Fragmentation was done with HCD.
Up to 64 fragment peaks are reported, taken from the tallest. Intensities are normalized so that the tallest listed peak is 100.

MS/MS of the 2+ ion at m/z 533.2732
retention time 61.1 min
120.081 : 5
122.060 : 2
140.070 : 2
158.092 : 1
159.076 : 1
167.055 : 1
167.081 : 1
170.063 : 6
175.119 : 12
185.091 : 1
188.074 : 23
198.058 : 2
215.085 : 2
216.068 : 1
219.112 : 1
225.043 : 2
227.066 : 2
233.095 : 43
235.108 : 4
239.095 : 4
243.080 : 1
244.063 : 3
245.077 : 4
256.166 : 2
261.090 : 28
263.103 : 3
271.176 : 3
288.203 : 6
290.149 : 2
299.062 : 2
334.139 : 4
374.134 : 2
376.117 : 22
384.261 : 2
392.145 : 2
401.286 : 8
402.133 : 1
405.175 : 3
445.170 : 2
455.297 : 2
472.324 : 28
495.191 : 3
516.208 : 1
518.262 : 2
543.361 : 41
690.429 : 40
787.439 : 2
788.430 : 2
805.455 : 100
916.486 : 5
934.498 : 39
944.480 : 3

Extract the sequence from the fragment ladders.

The precursor, m/z 533.2732 with charge state 2+, has neutral mass 1064.532 Da.

Here is the y series, read from the C-terminus and starting from water plus a proton (19.018):
y1 175.119: +156.101 = R
y2 288.203: +113.084 = L/I
y3 401.286: +113.083 = L/I
y4 472.324: +71.038 = A
y5 543.361: +71.037 = A
y6 690.429: +147.068 = F
y7 805.455: +115.026 = D
y8 934.498: +129.043 = E
From the final y ion to the full peptide (MH+): 131.04 = M

b series | from N-terminus | start H+ (1.007):
b2 261.090: +260.083 = possibly E + M
b3 376.117: +115.027 = D

The spectrum matches MEDFAALLR, whose calculated mass is 1064.532 Da. The masses do not tell L from I, so that choice is not read from the ladders.

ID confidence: 99%
Peak annotations:
ion	m/z
y7	805.455
a2	233.095
y5	543.361
y6	690.429
y8	934.498
y4	472.324
b2	261.090
b3	376.117
y1	175.119
y3	401.286
y2	288.203
immonium F	120.081
y8-H2O	916.486
int(DF-CO)	235.108
int(ED)	245.077
int(DFA)	334.139
int(DFAA)	405.175
y2-NH3	271.176
int(DF)	263.103
int(EDF-H2O)	374.134
y7-NH3	788.430
y3-NH3	384.261
int(AAL)	256.166
int(EDF)	392.145
int(FAA)	290.149
y7-H2O	787.439
int(ED-H2O)	227.066
y4-NH3	455.297
y1-NH3	158.092
int(FA)	219.112
b2-H2O	243.080